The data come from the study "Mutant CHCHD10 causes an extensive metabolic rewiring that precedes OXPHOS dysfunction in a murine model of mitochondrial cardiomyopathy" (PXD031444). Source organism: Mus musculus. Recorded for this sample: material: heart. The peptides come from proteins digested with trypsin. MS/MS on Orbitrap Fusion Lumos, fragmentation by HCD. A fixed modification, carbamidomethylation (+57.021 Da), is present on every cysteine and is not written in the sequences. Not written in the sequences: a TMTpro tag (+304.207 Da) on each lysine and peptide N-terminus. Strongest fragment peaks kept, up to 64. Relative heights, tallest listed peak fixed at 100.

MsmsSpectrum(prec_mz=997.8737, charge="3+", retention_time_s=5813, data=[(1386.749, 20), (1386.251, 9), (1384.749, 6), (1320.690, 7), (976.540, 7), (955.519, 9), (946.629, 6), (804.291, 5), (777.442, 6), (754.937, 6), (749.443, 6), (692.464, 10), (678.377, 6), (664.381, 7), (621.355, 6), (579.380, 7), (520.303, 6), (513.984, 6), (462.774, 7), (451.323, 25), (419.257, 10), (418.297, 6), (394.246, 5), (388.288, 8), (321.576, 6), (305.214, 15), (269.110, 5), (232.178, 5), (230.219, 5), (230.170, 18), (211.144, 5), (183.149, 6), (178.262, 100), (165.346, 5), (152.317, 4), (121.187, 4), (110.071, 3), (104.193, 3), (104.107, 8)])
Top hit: NTTGVTEEALKEFSM(+15.99)MFK
Probability: 0.45
Other contenders: NTTGVTEEALKEFSMM(+15.99)FK (0.40)
Positional isomers that this scan does not fully resolve.
Taxon: Mus musculus | Precursor neutral mass: 2990.599 Da
Annotated peaks under the best match: tag ion (305.214) | b1 (419.257) | y1 (451.323) | b2 (520.303) | b3 (621.355) | b4 (678.377) | a5 (749.443) | b5 (777.442) | prec-64(3+) (976.540) | b10 (1320.690)